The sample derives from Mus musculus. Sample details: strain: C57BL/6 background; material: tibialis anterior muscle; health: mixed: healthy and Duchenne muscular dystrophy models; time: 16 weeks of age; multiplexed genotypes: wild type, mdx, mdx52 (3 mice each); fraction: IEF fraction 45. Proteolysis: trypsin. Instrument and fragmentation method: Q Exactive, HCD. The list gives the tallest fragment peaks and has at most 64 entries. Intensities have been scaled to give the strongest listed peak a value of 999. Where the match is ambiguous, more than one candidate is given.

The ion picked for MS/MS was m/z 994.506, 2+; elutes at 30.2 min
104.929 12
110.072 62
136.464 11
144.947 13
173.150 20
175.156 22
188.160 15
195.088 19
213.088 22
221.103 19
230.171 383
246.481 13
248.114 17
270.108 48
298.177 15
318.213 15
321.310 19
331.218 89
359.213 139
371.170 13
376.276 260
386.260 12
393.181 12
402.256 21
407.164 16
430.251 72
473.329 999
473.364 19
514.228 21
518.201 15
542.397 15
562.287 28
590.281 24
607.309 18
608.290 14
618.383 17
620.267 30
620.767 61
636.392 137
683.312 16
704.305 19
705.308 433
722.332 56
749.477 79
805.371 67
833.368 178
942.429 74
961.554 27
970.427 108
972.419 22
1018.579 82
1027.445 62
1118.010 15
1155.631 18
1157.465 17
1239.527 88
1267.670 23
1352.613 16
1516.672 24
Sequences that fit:
1) (tmt)-EAC(cam)DQHGPDIYPK(tmt)	very strong
Modifications: a TMT 6/10/11-plex tag on the N-terminus, carbamidomethylation on C3 and a TMT 6/10/11-plex tag on K13 | Molecular formula: C81[13C]8H136N20[15N]2O27S | Calculated mass: 1986.9875 Da | Cleavages seen: 11 of 12 | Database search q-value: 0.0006 | Taxon: Mus musculus | Order not fixed by the main ion series: P8-D9
Matched peaks:
110.072 → Imm-H
195.088 → int(HG)
213.088 → int(PD)
230.171 → tag ion
270.108 → int(GPD)
331.218 → a1
359.213 → b1
376.276 → y1
402.256 → a2
430.251 → b2
473.329 → y2
514.228 → b7(2+)
562.287 → a3
590.281 → b3
618.383 → y3-H2O
620.267 → b9(2+)
636.392 → y3
705.308 → b4
749.477 → y4
805.371 → a5
833.368 → b5
942.429 → a6
961.554 → y6
970.427 → b6
1018.579 → y7
1027.445 → b7
1155.631 → y8
1239.527 → b9
1352.613 → b10